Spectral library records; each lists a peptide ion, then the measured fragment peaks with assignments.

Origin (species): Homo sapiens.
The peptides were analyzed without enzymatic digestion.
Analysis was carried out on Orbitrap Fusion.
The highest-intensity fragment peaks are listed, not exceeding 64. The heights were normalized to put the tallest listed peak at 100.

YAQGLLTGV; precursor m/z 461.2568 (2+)
(84.044 11.5) [Imm-Q-NH3]
(86.097 70.8) [Imm-L/I]
(101.071 16.0) [Imm-Q]
(118.086 54.8) [y1]
(120.081 5.3)
(129.102 54.7)
(131.082 4.5) [internal TG-CO]
(132.102 9.6)
(136.076 62.2) [Imm-Y]
(143.118 5.6) [internal GL-CO]
(157.097 8.5) [y2-H2O]
(159.077 24.4) [internal TG]
(171.113 6.3) [internal GL]
(173.480 6.8)
(175.108 100.0) [y2]
(186.087 8.0) [internal QG]
(187.144 8.1) [internal LT-CO]
(197.128 8.2) [internal LT-H2O]
(200.103 6.7) [internal AQ]
(207.113 18.4) [a2]
(215.139 17.3) [internal LT]
(235.108 12.3) [b2]
(239.095 4.8)
(254.150 5.8)
(257.125 9.0) [internal AQG]
(275.176 5.1)
(276.155 58.0) [y3]
(299.172 10.3) [internal QGL]
(334.176 9.0)
(342.213 4.5)
(363.166 18.0) [b3]
(371.228 6.9) [y4-H2O]
(389.239 66.9) [y4]
(395.229 4.8)
(405.213 9.4)
(417.213 5.2)
(420.187 9.6) [b4]
(431.228 5.5)
(445.208 9.8)
(478.266 5.4)
(488.249 14.2)
(505.276 24.8) [a5]
(516.245 12.3) [b5-NH3]
(518.296 4.9)
(533.271 61.6) [b5]
(558.291 5.6)
(559.343 6.5) [y6]
(601.333 8.7)
(616.307 4.9)
(618.359 6.8) [a6]
(629.330 12.7) [b6-NH3]
(646.354 45.4) [b6]
(669.393 5.1) [y7-H2O]
(673.328 4.8)
(719.407 4.5) [a7]
(729.391 39.0) [b7-H2O]
(730.382 8.7) [b7-NH3]
(740.426 5.2) [y8-H2O]
(747.401 52.2) [b7]
(786.412 47.6) [b8-H2O]
(789.388 6.2)
(804.422 48.5) [b8]
(903.492 60.3)
(921.498 5.1) [prec]
Posterior probability: 0.99

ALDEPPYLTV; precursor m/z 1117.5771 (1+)
(146.515 3.5)
(146.523 5.2)
(146.531 4.3)
(146.546 3.6)
(146.555 5.2)
(146.562 6.4)
(146.570 6.6)
(146.577 8.1)
(146.585 8.8)
(146.593 12.1)
(146.601 28.0)
(146.619 45.3)
(146.627 27.2)
(146.635 11.2)
(146.643 8.1)
(146.651 8.7)
(146.658 6.2)
(146.666 6.0)
(146.674 3.7)
(146.682 4.2)
(146.689 3.6)
(146.720 3.9)
(157.134 4.7) [a2]
(185.128 4.0) [b2]
(204.087 3.5)
(212.139 4.9)
(227.103 4.8)
(229.119 3.3)
(233.129 20.0)
(261.037 2.7)
(261.123 12.3)
(282.109 5.6)
(294.315 2.4)
(300.156 3.8) [b3]
(324.501 2.8)
(326.169 2.6)
(329.190 3.8)
(342.129 5.9) [internal DEP]
(358.176 12.6) [internal PPY]
(374.208 8.9) [internal PYL]
(375.202 3.4)
(443.267 7.8)
(469.207 3.3)
(471.259 20.3) [internal PPYL]
(500.092 3.8)
(542.296 4.5)
(572.309 6.9) [internal PPYLT]
(592.337 5.3) [y5]
(626.399 7.2)
(689.388 100.0) [y6]
(721.014 3.7)
(770.401 4.7)
(786.366 11.7) [b7]
(818.434 5.4) [y7]
(871.451 7.5) [a8]
(899.450 41.4) [b8]
(963.510 4.6)
(1000.496 20.3) [b9]
(1099.561 8.6) [prec-H2O]
Posterior probability: 0.99

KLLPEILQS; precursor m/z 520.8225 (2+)
(84.044 16.1) [Imm-E-H2O]
(84.081 21.1) [Imm-K-NH3]
(86.096 75.4) [Imm-L/I]
(89.060 16.5)
(101.071 15.0) [Imm-Q]
(106.050 14.7) [y1]
(120.081 6.4)
(129.102 10.7)
(133.086 14.4)
(136.076 4.3)
(154.050 6.2)
(157.133 7.6)
(167.056 12.2)
(173.480 5.0)
(175.087 4.6)
(177.112 4.0)
(185.165 10.3)
(197.165 15.2)
(199.071 4.9)
(199.108 4.9) [internal PE-CO]
(213.160 3.9)
(216.098 18.1) [y2-H2O]
(217.082 13.3) [y2-NH3]
(223.063 4.2)
(227.103 22.7) [internal PE]
(234.108 18.1) [y2]
(235.075 4.2)
(242.150 11.5) [internal LQ]
(299.062 35.8)
(337.260 11.7) [b3-H2O]
(340.187 33.4) [internal LPE]
(344.976 5.8)
(347.192 6.7) [y3]
(355.270 56.5) [b3]
(416.038 4.0)
(425.276 4.8)
(453.271 15.9) [internal LLPE]
(468.356 4.3)
(503.306 28.7)
(504.109 3.8)
(505.106 16.7)
(512.315 5.4)
(577.344 4.2)
(581.328 11.2) [internal PEILQ]
(581.367 20.8) [b5]
(601.112 35.5)
(626.275 10.7)
(666.454 5.7) [a6]
(668.360 4.9) [y6-H2O]
(669.346 5.5) [y6-NH3]
(676.442 4.2) [b6-H2O]
(686.371 57.4) [y6]
(692.939 8.8)
(694.450 100.0) [b6]
(721.045 4.8)
(799.455 5.0) [y7]
(807.386 24.6)
(807.534 93.0) [b7]
(828.349 38.3)
(833.062 12.7)
(855.436 16.1)
(935.590 77.6) [b8]
(1022.624 34.6)
(1040.636 85.4) [prec]
Posterior probability: 0.99

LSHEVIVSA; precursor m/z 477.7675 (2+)
(84.044 3.5) [Imm-E-H2O]
(84.081 4.2)
(86.097 27.6) [Imm-L/I]
(90.055 9.2) [y1]
(110.072 11.1) [Imm-H]
(118.086 3.1)
(120.066 3.3)
(120.081 14.3)
(124.039 7.3)
(129.102 17.9)
(145.097 8.6)
(159.077 5.8) [y2-H2O]
(159.113 6.1) [internal VS-CO]
(173.092 9.1)
(173.483 5.4)
(175.108 4.2)
(177.087 71.9) [y2]
(187.108 7.2) [internal VS]
(199.143 6.1)
(216.134 7.8)
(225.099 4.3) [internal SH]
(263.103 4.0)
(267.109 7.0) [internal HE]
(276.156 8.2) [y3]
(320.172 4.8) [b3-H2O]
(334.140 3.3)
(335.194 4.2)
(338.183 11.9) [b3]
(348.167 3.9) [internal HEV-H2O]
(354.142 8.9) [internal SHE]
(366.177 5.1) [internal HEV]
(439.231 3.1) [a4]
(446.217 5.5)
(448.278 3.8)
(453.210 6.8) [internal SHEV]
(467.226 25.7) [b4]
(519.315 3.3)
(538.300 8.0) [a5]
(548.283 3.7) [b5-H2O]
(561.276 3.6)
(566.294 49.4) [b5]
(623.314 7.5)
(634.343 7.5)
(651.383 3.2) [a6]
(653.326 3.5)
(661.367 4.0) [b6-H2O]
(665.363 8.8)
(679.379 50.5) [b6]
(689.336 3.6)
(737.425 3.2)
(750.456 5.6) [a7]
(751.372 16.1)
(752.393 5.7)
(766.410 13.6)
(778.447 100.0) [b7]
(781.329 6.2)
(781.410 27.0)
(837.483 6.2) [a8]
(847.469 4.3) [b8-H2O]
(854.360 7.1)
(865.476 25.2) [b8]
(925.436 12.6)
(936.502 11.2)
(954.522 67.9) [prec]
Posterior probability: 0.99

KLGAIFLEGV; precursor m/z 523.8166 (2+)
(84.043 4.3) [Imm-E-H2O]
(84.081 20.5) [Imm-K-NH3]
(86.096 67.3) [Imm-L/I]
(102.055 8.8) [Imm-E]
(118.086 25.5) [y1]
(120.081 41.1) [Imm-F]
(129.102 50.1)
(132.102 9.5)
(171.113 4.0) [internal LG]
(175.108 43.9) [y2]
(185.165 48.0)
(187.071 8.3) [internal EG]
(213.160 26.6)
(233.165 7.9) [b5-H2O++]
(240.134 6.2)
(242.150 5.8) [internal LGA]
(242.186 7.1) [b2]
(243.134 9.3) [internal LE]
(261.160 6.4) [internal IF]
(279.121 6.3)
(286.140 8.0) [y3-H2O]
(300.156 5.5) [internal LEG]
(304.151 8.0) [y3]
(334.140 18.7)
(370.245 4.7) [b4]
(371.230 4.1)
(389.240 14.5)
(399.224 5.7) [y4-H2O]
(417.235 4.0) [y4]
(419.230 4.6)
(437.234 3.6)
(447.224 11.5) [internal FLEG]
(455.334 5.6) [a5]
(458.760 4.7)
(465.745 5.6)
(472.289 3.6)
(483.329 25.0) [b5]
(501.307 4.5)
(502.323 5.0)
(518.298 5.1)
(546.293 3.8) [y5-H2O]
(564.303 13.7) [y5]
(579.325 16.6)
(602.402 5.9) [a6]
(630.397 26.3) [b6]
(649.392 13.9)
(659.377 6.7) [y6-H2O]
(686.351 4.4)
(704.361 18.8)
(715.487 4.8) [a7]
(726.393 18.2)
(743.483 36.6) [b7]
(778.436 3.8)
(787.471 7.0)
(817.448 9.5)
(821.401 4.5)
(835.455 100.0)
(845.462 3.5)
(872.523 70.5) [b8]
(873.459 8.0)
(916.513 21.6)
(929.545 41.7) [b9]
(948.541 16.6)
(1028.600 14.3)
Posterior probability: 0.99